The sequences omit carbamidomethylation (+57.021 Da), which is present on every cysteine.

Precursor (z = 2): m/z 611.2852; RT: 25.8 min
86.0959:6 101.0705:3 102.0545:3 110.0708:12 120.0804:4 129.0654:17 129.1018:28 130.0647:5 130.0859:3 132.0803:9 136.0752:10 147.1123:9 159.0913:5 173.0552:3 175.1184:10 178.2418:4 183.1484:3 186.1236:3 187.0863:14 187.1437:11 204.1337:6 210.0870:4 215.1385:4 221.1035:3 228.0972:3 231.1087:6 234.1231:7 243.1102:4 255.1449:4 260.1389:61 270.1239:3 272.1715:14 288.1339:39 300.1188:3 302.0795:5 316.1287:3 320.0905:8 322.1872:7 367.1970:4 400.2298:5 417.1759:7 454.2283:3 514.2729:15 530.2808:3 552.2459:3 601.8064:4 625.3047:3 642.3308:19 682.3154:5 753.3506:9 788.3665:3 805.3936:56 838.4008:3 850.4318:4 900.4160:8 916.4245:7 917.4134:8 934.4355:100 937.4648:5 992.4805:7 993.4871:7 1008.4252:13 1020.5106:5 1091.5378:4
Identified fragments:
101.0705: imm(Q)
102.0545: imm(E)
136.0752: imm(Y)
159.0913: imm(W)
175.1184: y(1)
243.1102: int(QN)
255.1449: y(2)-NH3
260.1389: a(2)
270.1239: b(2)-H2O
272.1715: y(2)
288.1339: b(2)
316.1287: int(WE)
400.2298: y(3)
417.1759: b(3)
514.2729: y(4)
552.2459: y(8)-NH3(2+)
625.3047: y(5)-NH3
642.3308: y(5)
788.3665: y(6)-NH3
805.3936: y(6)
916.4245: y(7)-H2O
917.4134: y(7)-NH3
934.4355: y(7)
Putative peptide: TWEYQNQPR
Confidence: confident
Molecular formula: C54H76N16O17
Theoretical neutral mass: 1220.5574 Da
Precursor error: -1.3 ppm
Share of listed intensity explained: 59%
Bonds covered: 7 of 8
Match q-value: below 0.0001
Order not shown by the fragments: T1-W2

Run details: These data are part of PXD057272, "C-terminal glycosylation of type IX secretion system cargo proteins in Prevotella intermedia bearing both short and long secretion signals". The biological source of the sample is Prevotella intermedia ATCC 25611 = DSM 20706. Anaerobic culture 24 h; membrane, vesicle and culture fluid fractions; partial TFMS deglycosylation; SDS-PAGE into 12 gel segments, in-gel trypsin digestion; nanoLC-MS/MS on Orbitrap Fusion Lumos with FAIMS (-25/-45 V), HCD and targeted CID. Sample details: strain: ATCC 25611; medium: brain-heart infusion and tryptic soy broth with hemin, vitamin K and cysteine; time: 24 h growth. The digest was prepared with trypsin. Measurements were performed with Orbitrap Fusion Lumos as the instrument.